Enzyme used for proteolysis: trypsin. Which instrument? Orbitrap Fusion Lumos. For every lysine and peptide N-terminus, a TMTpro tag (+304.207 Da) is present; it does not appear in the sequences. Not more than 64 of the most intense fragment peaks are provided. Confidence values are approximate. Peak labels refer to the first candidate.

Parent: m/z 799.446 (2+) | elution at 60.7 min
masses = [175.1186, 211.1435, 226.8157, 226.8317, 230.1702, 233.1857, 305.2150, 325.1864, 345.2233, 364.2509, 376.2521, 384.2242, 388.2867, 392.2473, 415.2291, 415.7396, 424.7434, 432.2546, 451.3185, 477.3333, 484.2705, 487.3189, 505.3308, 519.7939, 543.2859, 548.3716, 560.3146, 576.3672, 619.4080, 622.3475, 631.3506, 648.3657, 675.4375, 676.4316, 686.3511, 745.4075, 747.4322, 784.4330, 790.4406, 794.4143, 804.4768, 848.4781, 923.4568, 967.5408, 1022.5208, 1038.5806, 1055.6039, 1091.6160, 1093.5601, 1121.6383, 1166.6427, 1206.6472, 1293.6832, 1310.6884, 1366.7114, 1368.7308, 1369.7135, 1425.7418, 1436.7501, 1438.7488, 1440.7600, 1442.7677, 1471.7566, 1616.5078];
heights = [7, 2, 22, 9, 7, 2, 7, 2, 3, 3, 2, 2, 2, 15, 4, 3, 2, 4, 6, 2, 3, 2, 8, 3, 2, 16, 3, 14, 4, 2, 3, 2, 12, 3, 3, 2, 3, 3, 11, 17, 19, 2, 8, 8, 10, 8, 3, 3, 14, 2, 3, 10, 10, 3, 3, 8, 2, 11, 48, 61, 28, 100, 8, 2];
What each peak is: 175.1186 -> y1, 345.2233 -> y3, 432.2546 -> y4, 560.3146 -> y5, 631.3506 -> y6, 794.4143 -> y7, 923.4568 -> y8, 1022.5208 -> y9, 1093.5601 -> y10, 1206.6472 -> y11, 392.2473 -> b1, 505.3308 -> b2, 576.3672 -> b3, 675.4375 -> b4, 804.4768 -> b5, 967.5408 -> b6, 1038.5806 -> b7, 1166.6427 -> b8, 1310.6884 -> b10, 415.2291 -> y4-NH3, 543.2859 -> y5-NH3, 487.3189 -> b2-H2O, 364.2509 -> a1, 477.3333 -> a2, 548.3716 -> a3, 790.4406 -> parent-H2O(2+), 305.2150 -> whole tag
Peptide candidates:
1. SLAVEYAQSGIR - confident
Calculated monoisotopic mass: 1596.8796 Da; Explained intensity: 36%; Cleavages seen: 11 of 11; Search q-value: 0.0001; Precursor neutral mass: 1596.877 Da